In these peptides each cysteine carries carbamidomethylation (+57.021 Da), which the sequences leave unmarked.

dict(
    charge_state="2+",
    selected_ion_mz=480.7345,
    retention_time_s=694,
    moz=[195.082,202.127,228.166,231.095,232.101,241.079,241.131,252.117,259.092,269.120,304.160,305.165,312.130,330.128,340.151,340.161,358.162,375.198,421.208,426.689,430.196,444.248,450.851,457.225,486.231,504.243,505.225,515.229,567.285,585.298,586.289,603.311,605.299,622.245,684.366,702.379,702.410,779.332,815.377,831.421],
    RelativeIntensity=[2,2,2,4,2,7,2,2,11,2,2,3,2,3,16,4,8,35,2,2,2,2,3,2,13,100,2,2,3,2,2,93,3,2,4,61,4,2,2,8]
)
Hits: {"EEVVEAER": "99%"}
Calculated mass: 959.4560 Da | Precursor mass error: -1.6 ppm | Matched intensity: 87% | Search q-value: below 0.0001 | Species: Brucella abortus
Assignments: y4+ at 504.243 | y5+ at 603.311 | y6+ at 702.379 | y3+ at 375.198 | b3-H2O+ at 340.151 | y4-H2O+ at 486.231 | b2+ at 259.092 | y7+ at 831.421 | b3+ at 358.162 | b2-H2O+ at 241.079 | y6-H2O+ at 684.366 | a2+ at 231.095 | EAE internal at 330.128 | b4+ at 457.225 | y5-NH3+ at 586.289 | y2+ at 304.160 | y5-H2O+ at 585.298

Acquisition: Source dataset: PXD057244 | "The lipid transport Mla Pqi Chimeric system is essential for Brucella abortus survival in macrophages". Sampled organism(s): Brucella abortus. Conditions of this sample: material: cell lysate; extract: Strep-tag affinity pull-down of MpcA (MagStrep XT beads). Digestion was done with trypsin. Data acquired on timsTOF Pro.